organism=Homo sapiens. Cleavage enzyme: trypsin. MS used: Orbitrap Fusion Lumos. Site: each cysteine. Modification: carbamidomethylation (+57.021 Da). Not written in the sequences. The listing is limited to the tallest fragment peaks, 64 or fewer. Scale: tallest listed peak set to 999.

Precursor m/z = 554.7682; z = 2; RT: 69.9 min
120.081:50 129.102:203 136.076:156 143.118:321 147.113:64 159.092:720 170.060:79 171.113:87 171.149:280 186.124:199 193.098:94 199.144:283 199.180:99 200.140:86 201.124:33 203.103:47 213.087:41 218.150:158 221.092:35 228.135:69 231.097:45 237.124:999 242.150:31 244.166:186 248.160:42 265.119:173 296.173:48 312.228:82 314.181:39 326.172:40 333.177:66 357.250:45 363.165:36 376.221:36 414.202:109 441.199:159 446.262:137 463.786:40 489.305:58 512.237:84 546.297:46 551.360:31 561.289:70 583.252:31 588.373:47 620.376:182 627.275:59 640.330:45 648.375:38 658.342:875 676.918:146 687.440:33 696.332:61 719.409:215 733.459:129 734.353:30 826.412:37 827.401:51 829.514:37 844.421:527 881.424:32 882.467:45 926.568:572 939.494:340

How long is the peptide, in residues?
Residue count: 9.

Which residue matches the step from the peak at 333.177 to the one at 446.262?
The difference is 113.085, which corresponds to leucine or isoleucine (L/I), residue mass 113.084.

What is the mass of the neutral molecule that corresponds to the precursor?
Take the m/z, subtract 1.00728, multiply what remains by 2, and you get 1107.522 Da.

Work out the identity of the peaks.
147.113: y1+ +K
218.150: y2+ +A
333.177: y3+ +D
446.262: y4+ +L
561.289: y5+ +D
658.342: y6+ +P
844.421: y7+ +W
265.119: b2+ +TY
129.102: y1-H2O+
200.140: y2-H2O+
201.124: y2-NH3+
640.330: y6-H2O+
826.412: y7-H2O+
827.401: y7-NH3+
414.202: y7-NH3++
237.124: a2+
213.087: internal-PD
326.172: internal-PDL
441.199: internal-PDLD
512.237: internal-PDLDA
136.076: imm. Y
159.092: imm. W

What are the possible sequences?
TYWPDLDAK (0.99)

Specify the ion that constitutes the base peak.
The identity of the m/z 237.124 peak is a2+: the first 2 residues (TY), charge 1+, minus CO.

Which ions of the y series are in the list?
y1, y2, y3, y4, y5, y6 and y7.